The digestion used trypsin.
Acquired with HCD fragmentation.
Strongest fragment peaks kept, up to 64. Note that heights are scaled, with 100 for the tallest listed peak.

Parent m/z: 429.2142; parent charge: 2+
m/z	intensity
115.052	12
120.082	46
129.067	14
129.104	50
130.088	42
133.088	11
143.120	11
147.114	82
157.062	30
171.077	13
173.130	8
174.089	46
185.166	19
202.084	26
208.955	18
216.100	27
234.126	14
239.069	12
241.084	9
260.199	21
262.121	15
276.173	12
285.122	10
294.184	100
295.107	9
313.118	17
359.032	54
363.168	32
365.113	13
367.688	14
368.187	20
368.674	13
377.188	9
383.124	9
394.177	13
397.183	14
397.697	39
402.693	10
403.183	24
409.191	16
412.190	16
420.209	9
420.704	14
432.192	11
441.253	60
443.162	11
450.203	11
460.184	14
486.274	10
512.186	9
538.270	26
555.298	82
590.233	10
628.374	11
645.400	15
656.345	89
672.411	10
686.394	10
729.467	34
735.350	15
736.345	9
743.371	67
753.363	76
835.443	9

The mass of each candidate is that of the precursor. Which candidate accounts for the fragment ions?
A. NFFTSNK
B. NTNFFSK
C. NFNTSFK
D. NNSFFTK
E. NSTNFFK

Select E (NSTNFFK). Totals of matched b and y ions: 4 for A, 3 for B, 4 for C, 2 for D and 6 for E.

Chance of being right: 0.99
Peak annotations: 120.082 imm(F); 129.104 y1-H2O; 130.088 y1-NH3; 147.114 y1; 174.089 a2; 202.084 b2; 216.100 int. TN; 234.126 int. NF-CO; 262.121 int. NF; 276.173 y2-H2O; 285.122 b3-H2O; 294.184 y2; 363.168 int. TNF; 409.191 int. NFF; 420.209 precursor-H2O^2; 420.704 precursor-NH3^2; 441.253 y3; 450.203 int. STNF; 538.270 y4-NH3; 555.298 y4; 656.345 y5